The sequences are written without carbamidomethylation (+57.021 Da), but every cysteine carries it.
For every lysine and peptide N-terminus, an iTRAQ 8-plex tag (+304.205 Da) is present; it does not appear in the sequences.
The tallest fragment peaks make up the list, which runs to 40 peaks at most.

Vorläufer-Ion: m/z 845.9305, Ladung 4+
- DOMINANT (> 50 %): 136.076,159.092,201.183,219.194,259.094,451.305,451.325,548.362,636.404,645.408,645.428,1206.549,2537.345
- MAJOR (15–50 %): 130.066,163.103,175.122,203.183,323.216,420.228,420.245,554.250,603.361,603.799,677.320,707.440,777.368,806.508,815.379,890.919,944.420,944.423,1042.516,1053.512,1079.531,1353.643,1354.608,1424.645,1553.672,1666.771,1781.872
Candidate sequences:
1) SNHGDEYVFAELNPVQWTTENPPK: 90%
Mods: only the fixed ones
Chemical formula: C138[13C]14H226N38[15N]2O47
Theoretical neutral mass: 3379.6934 Da
Precursor mass error: -0.2 ppm
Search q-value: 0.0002
Protein match: DJ-1/PfpI domain-containing protein (Ahy_B08g092399, A0A444Y3Z7)
Species: Arachis hypogaea
Neutral mass: 3379.693 Da
Peak identities: 136.076 is imm Y, 159.092 is imm W, 323.216 is y3^2+, 451.325 is y1, 548.362 is y2, 554.250 is b7^2+, 603.799 is b8^2+, 645.428 is y3, 677.320 is b9^2+, 777.368 is b11^2+, 815.379 is b5, 890.919 is b13^2+, 944.423 is b6, 1206.549 is b8, 1353.643 is b9, 1424.645 is b10, 1666.771 is b12

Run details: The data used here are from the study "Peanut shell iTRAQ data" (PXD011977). Organism: Arachis hypogaea. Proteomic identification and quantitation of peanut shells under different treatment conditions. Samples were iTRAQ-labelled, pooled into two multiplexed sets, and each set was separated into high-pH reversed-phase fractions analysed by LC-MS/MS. Protease used: trypsin. The instrument used was TripleTOF 5600.